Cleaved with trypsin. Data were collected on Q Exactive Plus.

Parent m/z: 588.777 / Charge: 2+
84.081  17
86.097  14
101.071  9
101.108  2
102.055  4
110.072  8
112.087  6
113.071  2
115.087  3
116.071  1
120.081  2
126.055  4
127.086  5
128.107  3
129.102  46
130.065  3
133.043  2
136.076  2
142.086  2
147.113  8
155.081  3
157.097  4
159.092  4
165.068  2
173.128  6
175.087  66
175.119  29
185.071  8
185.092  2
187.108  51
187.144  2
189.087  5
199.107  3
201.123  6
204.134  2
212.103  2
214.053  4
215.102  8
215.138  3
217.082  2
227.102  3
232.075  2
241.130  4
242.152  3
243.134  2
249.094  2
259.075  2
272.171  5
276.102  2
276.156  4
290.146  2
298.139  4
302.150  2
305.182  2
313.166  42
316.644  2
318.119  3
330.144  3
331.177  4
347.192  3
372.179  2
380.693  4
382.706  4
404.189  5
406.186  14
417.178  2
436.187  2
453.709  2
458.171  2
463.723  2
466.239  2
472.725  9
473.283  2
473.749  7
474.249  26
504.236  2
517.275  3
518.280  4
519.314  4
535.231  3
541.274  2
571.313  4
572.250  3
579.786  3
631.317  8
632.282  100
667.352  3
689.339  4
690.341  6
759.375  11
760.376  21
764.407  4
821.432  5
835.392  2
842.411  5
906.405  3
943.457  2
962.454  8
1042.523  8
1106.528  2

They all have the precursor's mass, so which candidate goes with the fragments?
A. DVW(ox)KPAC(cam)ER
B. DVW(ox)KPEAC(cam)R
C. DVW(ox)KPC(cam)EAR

Answer: B
b and y ions matched in the spectrum: 9 for A, 11 for B and 9 for C.

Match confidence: highly likely, 90%
Ions assigned:
ion	m/z
y1 +R	175.119
y3 +AC(cam)	406.186
y4 +E	535.231
y5 +P	632.282
y5(2+)	316.644
y6 +K	760.376
y6(2+)	380.693
y7 +W(ox)	962.454
b2 +DV	215.102
b3 +W(ox)	417.178
b7	842.411
y2-NH3	318.119
y6-NH3(2+)	372.179
y7-H2O(2+)	472.725
a2	187.108
internal-PEA	298.139
internal-PEAC(cam)	458.171
imm K-NH3	84.081
imm K	101.108
imm E	102.055
imm R-NH3	112.087
imm C(cam)	133.043
imm W	159.092